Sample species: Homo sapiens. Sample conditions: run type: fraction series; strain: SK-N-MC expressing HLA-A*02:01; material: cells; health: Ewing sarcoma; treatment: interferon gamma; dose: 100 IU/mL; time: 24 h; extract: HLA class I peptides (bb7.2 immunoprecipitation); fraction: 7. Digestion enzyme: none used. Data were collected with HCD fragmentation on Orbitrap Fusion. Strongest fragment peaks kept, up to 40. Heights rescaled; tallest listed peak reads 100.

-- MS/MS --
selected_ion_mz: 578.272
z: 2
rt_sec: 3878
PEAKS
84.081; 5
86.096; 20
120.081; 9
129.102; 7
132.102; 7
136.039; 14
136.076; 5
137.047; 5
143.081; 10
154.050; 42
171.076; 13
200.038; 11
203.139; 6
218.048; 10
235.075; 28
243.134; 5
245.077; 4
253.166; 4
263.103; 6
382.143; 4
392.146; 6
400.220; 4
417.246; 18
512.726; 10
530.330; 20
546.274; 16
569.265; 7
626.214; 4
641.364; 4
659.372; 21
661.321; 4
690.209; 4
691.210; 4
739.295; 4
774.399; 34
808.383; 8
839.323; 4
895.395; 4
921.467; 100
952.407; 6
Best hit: SM[+15.9949]FDEIREI
How sure: 0.99
Elemental formula: C49H78N12O18S; Monoisotopic mass: 1154.5278 Da; Explained intensity: 70%; Bonds covered: 7 of 8; From protein: 5-hydroxytryptamine receptor 3B (HTR3B, O95264); Residues the ladder does not order: S1-M2
Interpreted peaks: y7 at 921.467, y6 at 774.399, b2 at 235.075, y5 at 659.372, immonium L/I at 86.096, y4 at 530.330, y3 at 417.246, prec-CH4SO^2+ at 546.274, b2-CH4SO at 171.076, b8^2+ at 512.726, immonium F at 120.081, prec-H2O^2+ at 569.265, y1 at 132.102, internal FD at 263.103, internal FDE at 392.146, y2-H2O at 243.134, b3 at 382.143, y3-NH3 at 400.220, b5 at 626.214, y5-H2O at 641.364, internal DE at 245.077, b7 at 895.395, b6 at 739.295